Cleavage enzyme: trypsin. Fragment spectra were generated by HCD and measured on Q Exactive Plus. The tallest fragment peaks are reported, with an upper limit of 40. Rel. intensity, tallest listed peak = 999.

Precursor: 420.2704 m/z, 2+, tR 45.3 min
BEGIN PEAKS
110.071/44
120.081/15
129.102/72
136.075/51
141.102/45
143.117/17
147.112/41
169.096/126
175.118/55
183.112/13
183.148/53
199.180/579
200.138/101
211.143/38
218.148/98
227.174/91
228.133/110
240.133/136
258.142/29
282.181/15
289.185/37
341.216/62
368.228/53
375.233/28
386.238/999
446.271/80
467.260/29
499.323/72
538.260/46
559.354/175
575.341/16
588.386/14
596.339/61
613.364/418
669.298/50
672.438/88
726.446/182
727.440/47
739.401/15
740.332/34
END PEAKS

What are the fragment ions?
147.11 -> y1 +K; 218.15 -> y2 +A; 289.19 -> y3 +A; 386.24 -> y4 +P; 499.32 -> y5 +I; 613.36 -> y6 +N; 726.45 -> y7 +I; 227.17 -> b2 +II; 341.22 -> b3 +N; 129.10 -> y1-H2O; 200.14 -> y2-H2O; 368.23 -> y4-H2O; 596.34 -> y6-NH3; 199.18 -> a2; 141.10 -> internal PA-CO; 169.10 -> internal PA; 183.15 -> internal IP-CO; 211.14 -> internal IP; 228.13 -> internal IN; 240.13 -> internal PAA; 282.18 -> internal IPA

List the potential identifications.
IINIPAAK
Match confidence: 99%
Lower-ranked matches: nothing close